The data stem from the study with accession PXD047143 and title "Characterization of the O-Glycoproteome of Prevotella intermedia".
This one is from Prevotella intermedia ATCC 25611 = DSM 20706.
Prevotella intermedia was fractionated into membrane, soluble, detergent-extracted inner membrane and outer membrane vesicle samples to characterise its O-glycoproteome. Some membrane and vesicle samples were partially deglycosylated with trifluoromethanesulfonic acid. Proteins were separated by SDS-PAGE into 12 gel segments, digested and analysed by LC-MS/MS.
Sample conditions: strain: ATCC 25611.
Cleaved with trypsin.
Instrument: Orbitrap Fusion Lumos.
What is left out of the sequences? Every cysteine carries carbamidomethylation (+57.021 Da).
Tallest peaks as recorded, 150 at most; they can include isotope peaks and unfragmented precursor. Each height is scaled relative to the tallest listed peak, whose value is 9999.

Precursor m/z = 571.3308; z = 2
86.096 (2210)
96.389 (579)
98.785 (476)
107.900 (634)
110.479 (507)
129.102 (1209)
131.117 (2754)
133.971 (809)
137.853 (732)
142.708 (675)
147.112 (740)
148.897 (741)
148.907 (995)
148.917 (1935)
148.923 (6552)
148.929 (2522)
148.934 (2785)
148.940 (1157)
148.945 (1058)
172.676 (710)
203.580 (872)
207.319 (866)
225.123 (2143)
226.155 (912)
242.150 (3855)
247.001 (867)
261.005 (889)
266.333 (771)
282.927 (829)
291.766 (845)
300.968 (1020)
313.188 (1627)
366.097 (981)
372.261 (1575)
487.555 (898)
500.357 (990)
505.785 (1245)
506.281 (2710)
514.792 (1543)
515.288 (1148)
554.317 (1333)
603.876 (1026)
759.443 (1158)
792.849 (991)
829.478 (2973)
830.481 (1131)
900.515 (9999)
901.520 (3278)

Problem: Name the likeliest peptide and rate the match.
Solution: LQAAEEKPKK [99%]

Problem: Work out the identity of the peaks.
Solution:
y8: 900.515
b2: 242.150
y8 isotope: 901.520
y7: 829.478
y9-NH3²⁺: 506.281
immonium L/I: 86.096
b2-NH3: 225.123
b3: 313.188
y3: 372.261
y9²⁺: 514.792
y9-H2O²⁺: 505.785
y1-H2O: 129.102
y7 isotope: 830.481
y4: 500.357
int KP: 226.155
y1: 147.112